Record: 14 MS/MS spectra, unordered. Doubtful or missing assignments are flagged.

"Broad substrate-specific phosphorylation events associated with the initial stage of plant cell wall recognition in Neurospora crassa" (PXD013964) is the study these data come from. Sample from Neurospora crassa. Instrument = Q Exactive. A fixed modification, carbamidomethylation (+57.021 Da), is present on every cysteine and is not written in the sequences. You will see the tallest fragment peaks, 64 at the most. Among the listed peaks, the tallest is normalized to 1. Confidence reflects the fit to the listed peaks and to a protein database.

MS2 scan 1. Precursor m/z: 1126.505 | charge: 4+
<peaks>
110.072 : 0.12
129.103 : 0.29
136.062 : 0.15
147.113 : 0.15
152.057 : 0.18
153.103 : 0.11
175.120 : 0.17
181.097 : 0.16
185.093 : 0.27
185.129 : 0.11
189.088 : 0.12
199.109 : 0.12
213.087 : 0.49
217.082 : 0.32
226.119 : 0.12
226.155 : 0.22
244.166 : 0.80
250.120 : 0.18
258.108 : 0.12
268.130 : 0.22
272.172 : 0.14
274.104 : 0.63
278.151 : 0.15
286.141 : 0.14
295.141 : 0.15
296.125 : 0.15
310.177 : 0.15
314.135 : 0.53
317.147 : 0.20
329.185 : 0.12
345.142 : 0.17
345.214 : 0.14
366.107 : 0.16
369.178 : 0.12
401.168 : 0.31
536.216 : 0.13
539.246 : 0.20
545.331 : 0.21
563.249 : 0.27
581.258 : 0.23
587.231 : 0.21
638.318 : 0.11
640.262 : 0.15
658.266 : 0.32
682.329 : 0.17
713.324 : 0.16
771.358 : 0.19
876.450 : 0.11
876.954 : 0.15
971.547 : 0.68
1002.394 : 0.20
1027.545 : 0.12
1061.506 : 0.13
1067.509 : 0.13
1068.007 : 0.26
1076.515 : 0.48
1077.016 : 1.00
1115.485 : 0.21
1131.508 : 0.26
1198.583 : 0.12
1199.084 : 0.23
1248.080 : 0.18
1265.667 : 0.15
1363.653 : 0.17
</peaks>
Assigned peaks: -
Ranking: no peptide assigned

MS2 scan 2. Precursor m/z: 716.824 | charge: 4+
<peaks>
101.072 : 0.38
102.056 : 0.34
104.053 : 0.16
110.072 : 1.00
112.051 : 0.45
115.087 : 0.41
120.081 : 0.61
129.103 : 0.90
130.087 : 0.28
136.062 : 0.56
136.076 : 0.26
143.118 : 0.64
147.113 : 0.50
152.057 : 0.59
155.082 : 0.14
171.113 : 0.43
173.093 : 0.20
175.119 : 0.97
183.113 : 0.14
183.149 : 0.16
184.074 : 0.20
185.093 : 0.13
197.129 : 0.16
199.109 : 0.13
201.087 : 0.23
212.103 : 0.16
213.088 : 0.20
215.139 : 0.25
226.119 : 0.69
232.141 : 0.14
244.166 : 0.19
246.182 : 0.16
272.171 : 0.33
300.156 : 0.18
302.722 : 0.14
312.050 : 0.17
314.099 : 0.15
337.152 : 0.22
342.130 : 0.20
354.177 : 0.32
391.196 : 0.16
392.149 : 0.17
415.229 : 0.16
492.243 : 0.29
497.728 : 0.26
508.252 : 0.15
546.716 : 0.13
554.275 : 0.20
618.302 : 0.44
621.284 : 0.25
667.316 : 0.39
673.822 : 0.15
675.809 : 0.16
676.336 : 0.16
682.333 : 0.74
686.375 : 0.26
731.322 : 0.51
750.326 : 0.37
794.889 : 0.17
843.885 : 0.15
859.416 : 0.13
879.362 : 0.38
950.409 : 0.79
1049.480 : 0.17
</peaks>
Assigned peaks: -
Ranking: unassigned

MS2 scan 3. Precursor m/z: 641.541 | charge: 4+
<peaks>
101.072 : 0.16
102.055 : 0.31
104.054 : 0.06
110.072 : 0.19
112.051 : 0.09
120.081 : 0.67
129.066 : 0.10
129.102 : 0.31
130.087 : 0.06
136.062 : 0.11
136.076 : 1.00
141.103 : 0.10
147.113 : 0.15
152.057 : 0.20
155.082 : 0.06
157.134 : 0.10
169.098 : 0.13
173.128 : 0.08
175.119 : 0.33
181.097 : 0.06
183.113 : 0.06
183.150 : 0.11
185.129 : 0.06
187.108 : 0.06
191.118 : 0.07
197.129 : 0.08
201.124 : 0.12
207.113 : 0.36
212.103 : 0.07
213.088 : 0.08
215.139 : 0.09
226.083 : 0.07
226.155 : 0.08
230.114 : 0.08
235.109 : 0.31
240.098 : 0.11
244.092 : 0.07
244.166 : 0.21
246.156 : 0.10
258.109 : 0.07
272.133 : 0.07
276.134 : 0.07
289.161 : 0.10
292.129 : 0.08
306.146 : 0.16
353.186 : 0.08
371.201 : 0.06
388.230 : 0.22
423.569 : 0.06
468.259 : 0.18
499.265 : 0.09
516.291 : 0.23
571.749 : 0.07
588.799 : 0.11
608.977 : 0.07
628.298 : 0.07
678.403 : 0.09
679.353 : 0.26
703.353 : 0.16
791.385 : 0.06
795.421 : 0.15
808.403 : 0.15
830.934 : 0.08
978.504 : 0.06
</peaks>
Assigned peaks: -
Ranking: not identified

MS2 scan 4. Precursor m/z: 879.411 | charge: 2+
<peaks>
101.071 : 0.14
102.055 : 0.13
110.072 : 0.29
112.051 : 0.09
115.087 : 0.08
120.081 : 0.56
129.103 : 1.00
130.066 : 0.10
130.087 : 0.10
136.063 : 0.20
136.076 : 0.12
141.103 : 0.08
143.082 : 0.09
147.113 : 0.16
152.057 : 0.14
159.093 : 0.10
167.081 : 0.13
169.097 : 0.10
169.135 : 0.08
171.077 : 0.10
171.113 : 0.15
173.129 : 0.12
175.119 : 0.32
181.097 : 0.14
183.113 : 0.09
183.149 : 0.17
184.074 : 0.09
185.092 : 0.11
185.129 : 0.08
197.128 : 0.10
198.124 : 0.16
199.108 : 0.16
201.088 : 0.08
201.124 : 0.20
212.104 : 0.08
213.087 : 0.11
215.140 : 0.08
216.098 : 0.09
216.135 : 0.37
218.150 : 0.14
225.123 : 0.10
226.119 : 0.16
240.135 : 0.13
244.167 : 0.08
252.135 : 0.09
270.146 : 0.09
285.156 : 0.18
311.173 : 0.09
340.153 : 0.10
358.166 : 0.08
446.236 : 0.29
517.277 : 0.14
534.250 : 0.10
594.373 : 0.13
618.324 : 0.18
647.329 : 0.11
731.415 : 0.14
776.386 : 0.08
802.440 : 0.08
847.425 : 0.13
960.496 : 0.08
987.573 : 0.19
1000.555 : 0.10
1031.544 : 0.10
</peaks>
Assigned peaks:
102.06 → imm E
129.10 → y1-H2O+
130.09 → y1-NH3+
147.11 → y1+
159.09 → imm W
198.12 → b2-H2O+
199.11 → b2-NH3+
201.12 → y2-NH3+
216.14 → b2+
218.15 → y2+
285.16 → b3-H3PO4+
534.25 → y5+
647.33 → y6+
776.39 → y7+
847.43 → y8+
960.50 → y9+
1031.54 → y10+
Ranking:
#1 SKS(+79.97)WSAALAELNSDAK (prob. 50%)
#2 SKSWS(+79.97)AALAELNSDAK (prob. 40%)
#3 S(+79.97)KSWSAALAELNSDAK (prob. 5%)

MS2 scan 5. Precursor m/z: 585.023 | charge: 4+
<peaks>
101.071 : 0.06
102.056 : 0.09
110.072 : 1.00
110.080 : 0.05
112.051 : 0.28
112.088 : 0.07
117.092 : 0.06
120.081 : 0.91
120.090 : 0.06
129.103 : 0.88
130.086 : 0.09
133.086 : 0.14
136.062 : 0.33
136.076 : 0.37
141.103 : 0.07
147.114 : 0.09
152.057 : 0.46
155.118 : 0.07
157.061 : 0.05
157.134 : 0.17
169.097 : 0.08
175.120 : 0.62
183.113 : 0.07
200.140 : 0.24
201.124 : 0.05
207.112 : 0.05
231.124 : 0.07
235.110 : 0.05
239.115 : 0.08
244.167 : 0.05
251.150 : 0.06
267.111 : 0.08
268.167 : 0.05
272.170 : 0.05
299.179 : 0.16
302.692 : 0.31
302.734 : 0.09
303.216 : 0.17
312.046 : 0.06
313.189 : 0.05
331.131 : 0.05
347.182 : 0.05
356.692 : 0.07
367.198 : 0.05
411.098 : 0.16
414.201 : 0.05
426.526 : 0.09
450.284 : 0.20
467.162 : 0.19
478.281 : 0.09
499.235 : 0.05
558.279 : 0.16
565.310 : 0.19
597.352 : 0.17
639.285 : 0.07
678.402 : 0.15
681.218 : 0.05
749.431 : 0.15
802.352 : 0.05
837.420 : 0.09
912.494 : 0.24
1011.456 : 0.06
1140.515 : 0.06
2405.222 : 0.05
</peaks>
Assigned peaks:
102.06 → imm E
110.07 → imm H
112.09 → imm R-NH3
120.08 → imm F
175.12 → y1+
200.14 → a2+
268.17 → PAV internal
299.18 → y4++
303.22 → y2+
347.18 → b3-H2O+
356.69 → y5++
367.20 → b10+++
414.20 → y6++
450.28 → y3+
597.35 → y4+
639.29 → y10-H3PO4++
1011.46 → y8-H3PO4+
1140.52 → y9-H3PO4+
Ranking:
#1 NLHTTPAVKHES(+79.97)DDDFFKR (prob. 90%)
#2 NLHTT(+79.97)PAVKHESDDDFFKR (prob. 5%)
Theoretical neutral mass: 2336.0587 Da; Share of listed intensity explained: 40%; Bond coverage: 7 of 18; Residues the ladder does not order: N1-H10, E11-D13

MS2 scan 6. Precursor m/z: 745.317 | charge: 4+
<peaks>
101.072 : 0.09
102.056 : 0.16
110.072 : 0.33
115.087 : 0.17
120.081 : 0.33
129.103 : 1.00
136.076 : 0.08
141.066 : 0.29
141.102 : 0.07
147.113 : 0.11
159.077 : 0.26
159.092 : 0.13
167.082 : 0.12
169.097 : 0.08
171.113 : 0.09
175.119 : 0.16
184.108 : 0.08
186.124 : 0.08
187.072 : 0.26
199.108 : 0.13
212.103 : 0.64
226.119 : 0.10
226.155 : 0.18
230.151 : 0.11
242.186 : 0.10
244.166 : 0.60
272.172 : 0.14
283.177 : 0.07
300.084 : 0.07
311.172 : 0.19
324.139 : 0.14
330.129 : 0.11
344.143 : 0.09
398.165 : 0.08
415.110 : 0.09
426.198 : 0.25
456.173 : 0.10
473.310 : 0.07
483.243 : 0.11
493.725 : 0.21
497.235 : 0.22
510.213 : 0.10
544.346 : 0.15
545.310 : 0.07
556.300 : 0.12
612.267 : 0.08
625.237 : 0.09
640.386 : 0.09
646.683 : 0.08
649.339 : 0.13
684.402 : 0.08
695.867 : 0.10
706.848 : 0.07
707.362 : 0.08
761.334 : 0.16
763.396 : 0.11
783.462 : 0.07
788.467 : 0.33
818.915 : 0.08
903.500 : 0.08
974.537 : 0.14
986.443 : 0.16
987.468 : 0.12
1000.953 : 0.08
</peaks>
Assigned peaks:
101.07 → imm Q
102.06 → imm E
110.07 → imm H
120.08 → imm F
129.10 → y1-H2O+
147.11 → y1+
159.08 → a2+
159.09 → imm W
187.07 → b2+
226.16 → y2-H2O+
244.17 → y2+
311.17 → PNV internal
398.17 → b4+
426.20 → DPNV internal
473.31 → y4+
497.24 → b5+
510.21 → DWHA internal
544.35 → y5+
545.31 → PFATK internal
556.30 → y10++
612.27 → b6+
649.34 → y11++
706.85 → y12++
707.36 → y12++ iso1
763.40 → y13++
788.47 → y7+
818.92 → y14-NH3++
903.50 → y8+
974.54 → y9+
Ranking:
#1 ADPNVDADS(+79.97)DDEQLDWHADPFATKPK via the M+1 peak (prob. 95%)
Theoretical neutral mass: 2976.2451 Da; Share of listed intensity explained: 57%; Bond coverage: 15 of 25; Residues the ladder does not order: A1-D2, P3-N4, A7-Q13, P20-F21, T23-K24

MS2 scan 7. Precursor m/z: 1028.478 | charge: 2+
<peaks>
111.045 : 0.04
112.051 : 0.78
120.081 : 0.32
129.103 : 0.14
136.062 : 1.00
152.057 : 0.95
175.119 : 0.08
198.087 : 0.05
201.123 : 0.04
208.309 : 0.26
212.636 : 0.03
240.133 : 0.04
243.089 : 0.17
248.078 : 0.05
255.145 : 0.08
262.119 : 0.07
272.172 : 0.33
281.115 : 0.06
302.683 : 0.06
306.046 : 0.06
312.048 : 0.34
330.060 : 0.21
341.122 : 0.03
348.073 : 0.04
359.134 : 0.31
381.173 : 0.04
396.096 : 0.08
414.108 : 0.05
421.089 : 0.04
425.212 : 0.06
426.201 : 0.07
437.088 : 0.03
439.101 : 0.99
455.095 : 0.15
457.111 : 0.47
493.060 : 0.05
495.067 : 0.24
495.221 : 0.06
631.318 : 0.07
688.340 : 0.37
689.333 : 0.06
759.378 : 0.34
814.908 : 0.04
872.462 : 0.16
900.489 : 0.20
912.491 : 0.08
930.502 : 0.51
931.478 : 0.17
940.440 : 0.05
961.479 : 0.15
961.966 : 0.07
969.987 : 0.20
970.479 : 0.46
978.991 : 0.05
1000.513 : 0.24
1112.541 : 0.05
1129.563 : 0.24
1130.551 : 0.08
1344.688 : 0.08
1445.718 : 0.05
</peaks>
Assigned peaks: -
Ranking: unassigned

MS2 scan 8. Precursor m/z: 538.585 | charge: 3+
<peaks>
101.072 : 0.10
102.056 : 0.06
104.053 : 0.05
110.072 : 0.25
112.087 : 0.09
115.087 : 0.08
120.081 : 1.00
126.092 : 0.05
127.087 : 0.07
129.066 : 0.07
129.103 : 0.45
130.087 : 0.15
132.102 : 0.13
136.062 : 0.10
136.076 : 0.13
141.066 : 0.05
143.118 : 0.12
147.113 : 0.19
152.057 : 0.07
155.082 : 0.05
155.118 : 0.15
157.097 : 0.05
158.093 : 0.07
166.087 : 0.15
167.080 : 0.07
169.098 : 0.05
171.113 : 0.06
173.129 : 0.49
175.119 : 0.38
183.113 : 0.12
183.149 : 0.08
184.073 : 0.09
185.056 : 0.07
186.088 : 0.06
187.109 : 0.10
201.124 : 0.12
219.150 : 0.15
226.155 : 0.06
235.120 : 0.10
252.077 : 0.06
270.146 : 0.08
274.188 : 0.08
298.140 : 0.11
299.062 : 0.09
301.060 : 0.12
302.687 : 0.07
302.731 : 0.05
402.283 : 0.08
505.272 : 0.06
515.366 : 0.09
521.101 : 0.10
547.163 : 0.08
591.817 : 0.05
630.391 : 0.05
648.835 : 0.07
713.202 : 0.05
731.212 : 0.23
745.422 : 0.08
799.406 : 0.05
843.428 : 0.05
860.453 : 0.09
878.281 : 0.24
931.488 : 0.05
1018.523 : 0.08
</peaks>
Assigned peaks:
112.09 → imm R-NH3
158.09 → y1-NH3+
173.13 → a2+
175.12 → y1+
183.11 → b2-H2O+
201.12 → b2+
270.15 → b3-H3PO4+
274.19 → y2+
402.28 → y3+
515.37 → y4+
630.39 → y5+
745.42 → y6+
843.43 → y7-NH3+
860.45 → y7+
931.49 → y8+
1018.52 → y9+
Ranking:
#1 SLS(+79.97)LDSADDDLKVR (prob. 60%)
#2 S(+79.97)LSLDSADDDLKVR (prob. 35%)

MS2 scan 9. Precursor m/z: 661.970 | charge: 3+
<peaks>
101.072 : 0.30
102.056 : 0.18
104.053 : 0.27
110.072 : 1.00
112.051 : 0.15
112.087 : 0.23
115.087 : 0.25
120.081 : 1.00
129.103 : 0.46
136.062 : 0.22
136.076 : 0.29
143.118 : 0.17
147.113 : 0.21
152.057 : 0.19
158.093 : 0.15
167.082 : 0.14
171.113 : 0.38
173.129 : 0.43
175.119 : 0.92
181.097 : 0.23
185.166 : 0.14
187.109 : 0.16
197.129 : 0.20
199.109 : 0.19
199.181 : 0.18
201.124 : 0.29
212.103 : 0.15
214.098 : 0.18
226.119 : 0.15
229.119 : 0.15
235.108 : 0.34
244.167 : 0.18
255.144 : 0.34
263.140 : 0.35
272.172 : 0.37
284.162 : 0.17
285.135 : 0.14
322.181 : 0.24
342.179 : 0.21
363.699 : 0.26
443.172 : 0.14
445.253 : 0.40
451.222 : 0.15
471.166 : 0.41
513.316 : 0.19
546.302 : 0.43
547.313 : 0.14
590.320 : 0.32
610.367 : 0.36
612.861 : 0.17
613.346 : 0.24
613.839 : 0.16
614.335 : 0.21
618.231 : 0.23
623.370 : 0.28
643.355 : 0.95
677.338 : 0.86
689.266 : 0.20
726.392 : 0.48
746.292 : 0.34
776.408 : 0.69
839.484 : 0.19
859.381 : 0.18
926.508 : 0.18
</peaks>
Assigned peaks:
104.05 → imm M
110.07 → imm H
112.09 → imm R-NH3
120.08 → imm F
143.12 → GL-CO internal
158.09 → y1-NH3+
171.11 → GL internal
173.13 → SL-CO internal
175.12 → y1+
181.10 → PT-H2O internal
199.11 → PT internal
201.12 → SL internal
285.14 → HF internal
322.18 → y6++
363.70 → y7-H3PO4++
443.17 → a4+
445.25 → y4+
471.17 → b4+
546.30 → y5+
547.31 → y5+ iso1
618.23 → b5+
643.36 → y6+
689.27 → b6+
726.39 → y7-H3PO4+
746.29 → b7+
839.48 → y8-H3PO4+
859.38 → b8+
926.51 → y9-H3PO4+
Ranking:
#1 DSMHFAGLTSLT(+79.97)PTGVNR (prob. 95%)
Theoretical neutral mass: 1982.8921 Da; Share of listed intensity explained: 52%; Bond coverage: 9 of 17; Residues the ladder does not order: D1-H4, T9-T12, G15-N17

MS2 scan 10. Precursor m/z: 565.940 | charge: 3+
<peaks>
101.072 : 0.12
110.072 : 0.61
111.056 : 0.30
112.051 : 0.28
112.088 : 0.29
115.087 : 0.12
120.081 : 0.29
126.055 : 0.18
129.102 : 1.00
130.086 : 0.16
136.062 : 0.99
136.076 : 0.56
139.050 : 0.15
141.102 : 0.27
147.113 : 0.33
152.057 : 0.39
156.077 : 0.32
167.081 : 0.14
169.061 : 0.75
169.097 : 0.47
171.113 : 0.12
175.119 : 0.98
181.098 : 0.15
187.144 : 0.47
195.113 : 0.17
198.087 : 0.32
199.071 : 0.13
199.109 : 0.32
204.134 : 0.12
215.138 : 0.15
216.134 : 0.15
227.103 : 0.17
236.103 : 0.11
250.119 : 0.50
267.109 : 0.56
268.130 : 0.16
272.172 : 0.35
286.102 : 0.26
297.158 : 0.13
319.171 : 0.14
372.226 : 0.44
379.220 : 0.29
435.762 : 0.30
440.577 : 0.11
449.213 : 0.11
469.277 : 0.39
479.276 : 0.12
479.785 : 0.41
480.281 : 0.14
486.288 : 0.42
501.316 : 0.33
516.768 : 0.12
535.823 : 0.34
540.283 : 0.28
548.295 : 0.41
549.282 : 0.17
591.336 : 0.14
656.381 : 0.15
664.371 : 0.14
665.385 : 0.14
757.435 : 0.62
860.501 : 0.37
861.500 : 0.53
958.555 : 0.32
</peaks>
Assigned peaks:
101.07 → imm Q
112.09 → imm R-NH3
129.10 → y1-H2O+
130.09 → y1-NH3+
147.11 → y1+
169.06 → b2-H2O+
204.13 → y2+
372.23 → y4+
379.22 → y7++
435.76 → y8++
486.29 → y9++
535.82 → y10++
591.34 → y11-NH3++
656.38 → y6+
757.44 → y7+
Ranking:
#1 EGGS(+79.97)SQVTLTQRPAGK (prob. 50%)
#2 EGGSS(+79.97)QVTLTQRPAGK (prob. 45%)

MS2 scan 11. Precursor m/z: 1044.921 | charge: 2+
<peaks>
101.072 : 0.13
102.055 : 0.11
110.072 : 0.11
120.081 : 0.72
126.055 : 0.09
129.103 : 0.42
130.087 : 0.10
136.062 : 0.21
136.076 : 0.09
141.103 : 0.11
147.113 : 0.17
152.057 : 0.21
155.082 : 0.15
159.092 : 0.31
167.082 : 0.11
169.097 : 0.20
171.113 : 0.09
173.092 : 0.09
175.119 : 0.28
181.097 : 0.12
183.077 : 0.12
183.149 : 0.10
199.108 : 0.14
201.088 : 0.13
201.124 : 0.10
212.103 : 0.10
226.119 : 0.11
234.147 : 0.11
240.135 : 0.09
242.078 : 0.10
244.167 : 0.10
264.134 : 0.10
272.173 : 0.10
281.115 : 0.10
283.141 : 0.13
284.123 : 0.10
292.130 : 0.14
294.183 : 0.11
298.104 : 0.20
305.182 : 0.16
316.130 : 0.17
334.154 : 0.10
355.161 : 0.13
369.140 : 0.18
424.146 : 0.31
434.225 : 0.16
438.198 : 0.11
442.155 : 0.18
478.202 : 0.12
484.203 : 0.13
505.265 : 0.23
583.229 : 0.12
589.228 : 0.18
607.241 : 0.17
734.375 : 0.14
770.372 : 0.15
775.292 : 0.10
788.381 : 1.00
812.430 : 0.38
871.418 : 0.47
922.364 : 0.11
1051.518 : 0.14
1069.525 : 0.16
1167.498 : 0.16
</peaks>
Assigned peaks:
102.06 → a1+
120.08 → imm F
129.10 → y1-H2O+
130.09 → y1-NH3+
147.11 → y1+
155.08 → PG internal
159.09 → imm W
171.11 → PT-CO internal
173.09 → a2+
181.10 → PT-H2O internal
183.08 → b2-H2O+
199.11 → PT internal
201.09 → b2+
234.15 → y2+
284.12 → PGE internal
292.13 → SGF internal
298.10 → b3-H2O+
305.18 → y3+
316.13 → WE internal
334.15 → FW internal
355.16 → PGEA internal
434.23 → y4+
442.16 → b5-H2O+
484.20 → PGEAE internal
505.27 → y5+
589.23 → b6-H2O+
607.24 → b6+
770.37 → y8-H2O+
775.29 → b7-H2O+
788.38 → y8+
871.42 → y9-H3PO4+
922.36 → b8+
1069.53 → y11-H3PO4+
1167.50 → y11+
Ranking:
#1 EADSGFWEPTT(+79.97)PGEAEASK (prob. 90%)
#2 EADSGFWEPT(+79.97)TPGEAEASK (prob. 5%)
Theoretical neutral mass: 2087.8361 Da; Share of listed intensity explained: 62%; Bond coverage: 9 of 18; Residues the ladder does not order: E1-A2, D3-F6, W7-E8, P9-T11, P12-E14

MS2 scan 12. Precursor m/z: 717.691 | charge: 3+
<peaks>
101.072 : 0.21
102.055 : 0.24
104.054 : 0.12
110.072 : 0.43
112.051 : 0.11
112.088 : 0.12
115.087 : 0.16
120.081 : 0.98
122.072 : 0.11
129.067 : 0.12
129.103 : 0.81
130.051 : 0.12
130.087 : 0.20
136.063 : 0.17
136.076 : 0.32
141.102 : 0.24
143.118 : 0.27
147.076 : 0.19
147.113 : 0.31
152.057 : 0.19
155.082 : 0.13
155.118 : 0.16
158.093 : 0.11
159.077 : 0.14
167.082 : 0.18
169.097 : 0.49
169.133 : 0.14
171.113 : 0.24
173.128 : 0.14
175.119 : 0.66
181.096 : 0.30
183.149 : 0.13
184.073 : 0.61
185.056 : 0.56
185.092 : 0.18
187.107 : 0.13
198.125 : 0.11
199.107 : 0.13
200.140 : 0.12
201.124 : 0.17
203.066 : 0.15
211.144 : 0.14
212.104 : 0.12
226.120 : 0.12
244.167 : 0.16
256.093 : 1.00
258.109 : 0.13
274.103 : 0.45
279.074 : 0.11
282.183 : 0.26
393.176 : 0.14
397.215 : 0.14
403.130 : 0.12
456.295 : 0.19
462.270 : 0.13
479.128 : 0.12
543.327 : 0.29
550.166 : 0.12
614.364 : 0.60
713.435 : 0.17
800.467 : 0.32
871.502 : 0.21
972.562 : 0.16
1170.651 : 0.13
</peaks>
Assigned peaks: -
Ranking: no confident match

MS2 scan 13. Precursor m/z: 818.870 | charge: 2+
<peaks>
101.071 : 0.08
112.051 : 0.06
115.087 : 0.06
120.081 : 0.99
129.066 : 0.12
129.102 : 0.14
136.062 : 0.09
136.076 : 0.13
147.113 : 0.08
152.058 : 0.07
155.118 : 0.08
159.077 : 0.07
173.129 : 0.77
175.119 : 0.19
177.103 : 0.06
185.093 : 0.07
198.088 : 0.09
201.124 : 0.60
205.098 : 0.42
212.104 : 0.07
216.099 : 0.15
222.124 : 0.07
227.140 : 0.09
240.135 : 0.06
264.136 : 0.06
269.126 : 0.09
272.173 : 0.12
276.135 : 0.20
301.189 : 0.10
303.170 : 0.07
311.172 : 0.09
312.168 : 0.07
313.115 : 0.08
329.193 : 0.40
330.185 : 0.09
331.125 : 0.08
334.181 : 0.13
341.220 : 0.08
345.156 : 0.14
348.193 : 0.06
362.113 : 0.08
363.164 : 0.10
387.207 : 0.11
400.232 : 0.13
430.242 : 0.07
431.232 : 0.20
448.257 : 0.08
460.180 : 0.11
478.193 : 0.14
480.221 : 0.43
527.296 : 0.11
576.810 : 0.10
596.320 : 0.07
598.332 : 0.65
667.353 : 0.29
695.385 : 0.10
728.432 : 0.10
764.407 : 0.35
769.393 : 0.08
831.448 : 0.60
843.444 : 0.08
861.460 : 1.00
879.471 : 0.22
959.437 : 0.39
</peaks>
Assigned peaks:
101.07 → GA-CO internal
120.08 → imm F
129.07 → GA internal
159.08 → AS internal
173.13 → a2+
175.12 → y1+
177.10 → FG-CO internal
198.09 → GAS-H2O internal
201.12 → b2+
205.10 → FG internal
216.10 → GAS internal
272.17 → y2+
276.14 → FGA internal
312.17 → y3-NH3+
329.19 → y3+
330.19 → b3-H2O+
331.13 → GASD internal
348.19 → b3+
362.11 → PPS(+79.97) internal
363.16 → FGAS internal
387.21 → b4-H2O+
400.23 → y4+
431.23 → y9-H3PO4++
480.22 → y9++
598.33 → y6+
667.35 → y7-H3PO4+
764.41 → y8-H3PO4+
861.46 → y9-H3PO4+
959.44 → y9+
Ranking:
#1 SLFGASDPPS(+79.97)PTAGPR (prob. 99%)
Theoretical neutral mass: 1635.7294 Da; Share of listed intensity explained: 69%; Bond coverage: 8 of 15; Residues the ladder does not order: S1-L2, G4-D7, P8-S10, P11-T12

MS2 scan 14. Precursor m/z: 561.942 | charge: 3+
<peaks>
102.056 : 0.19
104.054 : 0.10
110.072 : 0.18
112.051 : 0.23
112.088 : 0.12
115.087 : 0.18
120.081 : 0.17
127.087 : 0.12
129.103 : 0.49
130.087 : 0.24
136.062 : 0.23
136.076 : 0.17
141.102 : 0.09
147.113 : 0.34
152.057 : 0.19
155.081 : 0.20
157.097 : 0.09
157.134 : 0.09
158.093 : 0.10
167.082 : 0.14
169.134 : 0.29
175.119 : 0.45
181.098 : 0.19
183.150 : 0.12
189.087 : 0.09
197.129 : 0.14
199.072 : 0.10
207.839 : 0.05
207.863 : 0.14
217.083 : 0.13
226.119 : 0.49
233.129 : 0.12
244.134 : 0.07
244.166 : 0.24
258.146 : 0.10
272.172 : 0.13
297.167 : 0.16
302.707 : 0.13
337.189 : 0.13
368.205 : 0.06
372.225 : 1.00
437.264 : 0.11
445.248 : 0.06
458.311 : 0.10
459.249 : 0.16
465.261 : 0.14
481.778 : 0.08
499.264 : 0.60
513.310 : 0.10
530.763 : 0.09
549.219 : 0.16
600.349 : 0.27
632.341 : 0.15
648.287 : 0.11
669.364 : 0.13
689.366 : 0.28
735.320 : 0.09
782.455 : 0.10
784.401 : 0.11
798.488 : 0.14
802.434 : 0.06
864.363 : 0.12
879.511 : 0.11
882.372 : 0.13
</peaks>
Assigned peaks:
102.06 → imm E
112.09 → imm R-NH3
129.10 → y1-H2O+
130.09 → y1-NH3+
136.08 → imm Y
147.11 → y1+
258.15 → y2-NH3+
297.17 → b3-H3PO4+
368.21 → b4-H3PO4+
372.23 → y3+
549.22 → b5-H2O+
632.34 → y5+
648.29 → b6-H2O+
689.37 → y6+
735.32 → b7-H2O+
784.40 → b8-H3PO4+
864.36 → b8-H2O+
882.37 → b8+
Ranking:
#1 ARS(+79.97)ATVSELGPYPQK (prob. 95%)
Theoretical neutral mass: 1682.8029 Da; Share of listed intensity explained: 35%; Bond coverage: 5 of 14; Residues the ladder does not order: A1-E8, P11-Y12, P13-Q14